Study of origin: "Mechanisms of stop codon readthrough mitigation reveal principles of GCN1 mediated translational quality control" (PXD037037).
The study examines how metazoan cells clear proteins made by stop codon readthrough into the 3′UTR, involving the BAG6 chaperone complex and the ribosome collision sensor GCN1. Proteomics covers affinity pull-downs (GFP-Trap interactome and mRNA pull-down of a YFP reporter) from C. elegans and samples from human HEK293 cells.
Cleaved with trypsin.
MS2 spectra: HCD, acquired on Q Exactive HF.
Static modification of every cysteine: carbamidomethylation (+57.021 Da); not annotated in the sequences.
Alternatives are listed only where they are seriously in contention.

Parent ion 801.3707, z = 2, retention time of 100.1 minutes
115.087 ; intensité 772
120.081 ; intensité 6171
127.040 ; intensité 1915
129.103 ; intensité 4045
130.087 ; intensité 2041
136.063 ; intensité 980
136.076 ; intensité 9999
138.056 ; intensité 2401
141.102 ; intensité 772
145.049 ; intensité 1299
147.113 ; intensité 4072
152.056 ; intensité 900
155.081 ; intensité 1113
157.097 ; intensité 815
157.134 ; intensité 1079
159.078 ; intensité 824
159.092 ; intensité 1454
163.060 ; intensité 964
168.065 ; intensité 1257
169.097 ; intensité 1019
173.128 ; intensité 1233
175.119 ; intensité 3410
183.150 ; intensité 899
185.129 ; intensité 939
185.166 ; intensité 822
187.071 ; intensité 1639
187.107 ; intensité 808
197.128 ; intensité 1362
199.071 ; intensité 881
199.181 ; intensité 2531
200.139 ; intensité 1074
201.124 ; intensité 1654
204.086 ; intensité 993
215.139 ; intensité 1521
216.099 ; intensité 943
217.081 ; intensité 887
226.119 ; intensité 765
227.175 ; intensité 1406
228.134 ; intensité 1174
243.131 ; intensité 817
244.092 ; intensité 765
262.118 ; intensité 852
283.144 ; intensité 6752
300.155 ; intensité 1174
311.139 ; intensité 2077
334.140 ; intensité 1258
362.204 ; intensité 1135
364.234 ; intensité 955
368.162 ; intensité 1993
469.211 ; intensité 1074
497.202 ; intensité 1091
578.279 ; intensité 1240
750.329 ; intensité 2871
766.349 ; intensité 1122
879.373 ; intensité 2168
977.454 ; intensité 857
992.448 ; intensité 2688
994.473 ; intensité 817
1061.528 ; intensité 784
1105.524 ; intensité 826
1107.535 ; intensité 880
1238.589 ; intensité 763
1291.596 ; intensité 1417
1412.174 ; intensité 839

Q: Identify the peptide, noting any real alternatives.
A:
1. YFGEILEGDSENTK (0.99)

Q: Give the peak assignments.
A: 136.076: immonium Y, 283.144: a2, 120.081: immonium F, 147.113: y1, 129.103: y1-H2O, 750.329: y7, 992.448: y9, 199.181: internal-IL-CO, 879.373: y8, 311.139: b2, 130.087: y1-NH3, 368.162: b3, 187.071: internal-GE, 1291.596: y12, 227.175: internal-IL, 334.140: internal-FGE, 578.279: y5, 300.155: internal-GEI, 362.204: y3, 497.202: b4, 469.211: a4, 216.099: internal-NT, 217.081: internal-SE, 199.071: internal-SE-H2O, 1105.524: y10, 159.078: internal-GE-CO, 244.092: internal-EN